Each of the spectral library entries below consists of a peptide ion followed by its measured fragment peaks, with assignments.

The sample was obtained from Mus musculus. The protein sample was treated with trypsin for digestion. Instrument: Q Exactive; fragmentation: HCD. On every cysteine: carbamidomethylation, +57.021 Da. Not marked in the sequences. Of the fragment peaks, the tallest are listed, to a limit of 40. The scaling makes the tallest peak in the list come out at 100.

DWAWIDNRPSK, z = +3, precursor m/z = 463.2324
(274.119 100) a2
(716.371 79) y6
(187.087 72)
(132.081 70)
(258.124 70) int WA
(829.454 68) y7
(601.342 54) y5
(143.046 48)
(230.129 46) int WA-CO
(120.081 44)
(130.066 43)
(159.092 43) Imm-W
(302.113 39) b2
(543.787 32) y9 2+
(99.056 32)
(284.104 28) b2-H2O
(272.176 24)
(129.103 20) y1-H2O
(499.759 17) y8-NH3 2+
(473.246 17)
(170.061 15)
(147.113 14) y1
(158.084 13)
(508.772 9) y8 2+ isotope
(130.087 8) y1-NH3
(508.269 8) y8 2+
(197.129 8)
(415.731 7)
(415.234 7) y7 2+
(588.274 7)
(359.029 7)
(701.348 7)
(614.367 7)
(158.061 6)
(110.072 6)
(301.677 6)
(257.094 5)
(169.076 5)
(239.080 5)
(104.053 5)
Confidence in the match: confident

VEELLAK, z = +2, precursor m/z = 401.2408
(72.082 100) Imm-V
(86.097 31) Imm-L/I
(201.123 25) a2
(573.361 12) y5
(218.150 11) y2
(229.118 11) b2
(147.113 10) y1
(702.405 10) y6
(129.102 7) y1-H2O
(136.076 7)
(331.234 6) y3
(102.056 6) Imm-E
(143.118 6)
(84.081 5) Imm-K-NH3
(130.086 5) y1-NH3
(372.177 5) int EEL
(545.339 4)
(259.093 4) int EE
(243.134 4) int EL
(70.066 4)
(173.129 4)
(432.257 4)
(444.319 4) y4
(319.173 3)
(187.108 3)
(175.119 3)
(555.352 3) y5-H2O
(110.072 3)
(631.351 3)
(215.139 2) int EL-CO
(431.236 2)
(120.081 2)
(240.134 2)
(356.218 2) int ELL
(171.113 2)
(60.045 2)
(684.389 2) y6-H2O
(354.166 2) int EEL-H2O
(200.139 2) y2-H2O
(183.113 2)
Confidence in the match: probable
Other contenders: VEEILAK (unlikely)